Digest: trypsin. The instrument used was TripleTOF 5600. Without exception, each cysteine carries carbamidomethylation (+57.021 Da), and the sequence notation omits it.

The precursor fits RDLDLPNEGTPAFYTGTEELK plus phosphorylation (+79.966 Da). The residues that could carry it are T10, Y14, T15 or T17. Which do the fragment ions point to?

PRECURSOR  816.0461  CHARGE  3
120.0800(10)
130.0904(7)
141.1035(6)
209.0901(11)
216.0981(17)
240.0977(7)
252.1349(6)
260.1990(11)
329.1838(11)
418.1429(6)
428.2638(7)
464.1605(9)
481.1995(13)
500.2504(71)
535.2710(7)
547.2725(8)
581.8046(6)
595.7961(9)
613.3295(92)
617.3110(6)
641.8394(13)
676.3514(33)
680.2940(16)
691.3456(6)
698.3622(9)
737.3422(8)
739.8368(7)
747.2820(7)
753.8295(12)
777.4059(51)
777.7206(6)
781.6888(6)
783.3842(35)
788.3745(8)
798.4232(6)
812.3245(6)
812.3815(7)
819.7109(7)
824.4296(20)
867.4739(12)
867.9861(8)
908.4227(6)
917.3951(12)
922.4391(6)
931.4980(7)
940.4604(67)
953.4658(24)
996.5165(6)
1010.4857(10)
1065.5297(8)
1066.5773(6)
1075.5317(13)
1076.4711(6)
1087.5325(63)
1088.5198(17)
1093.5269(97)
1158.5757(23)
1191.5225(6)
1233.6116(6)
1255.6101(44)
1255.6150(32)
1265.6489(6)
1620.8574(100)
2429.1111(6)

Ion evidence (y8 at 940.4604, y9 at 1087.5325 and y11 at 1255.6150) fits T10, not Y14. y7 at 777.4059, y8 at 940.4604 and y9 at 1087.5325 will fit T10 but will not fit T15. T10 fits y7 at 777.4059, y8 at 940.4604 and y9 at 1087.5325; the alternative, T17, fails to. The site is T10, that is, RDLDLPNEGT(ph)PAFYTGTEELK.

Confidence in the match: 0.99
Fragment assignments: imm(F) 120.0800 | y2 260.1990 | b4 500.2504 | y9-18^2 535.2710 | b10-98^2 547.2725 | b11-98^2 595.7961 | b5 613.3295 | y6 676.3514 | b12^2 680.2940 | b13^2 753.8295 | y7 777.4059 | p-98^3 783.3842 | b7 824.4296 | y16^2 917.3951 | y8-18 922.4391 | y8 940.4604 | b8 953.4658 | b9 1010.4857 | y9 1087.5325 | b10-98 1093.5269 | y10 1158.5757 | b10 1191.5225 | y11 1255.6150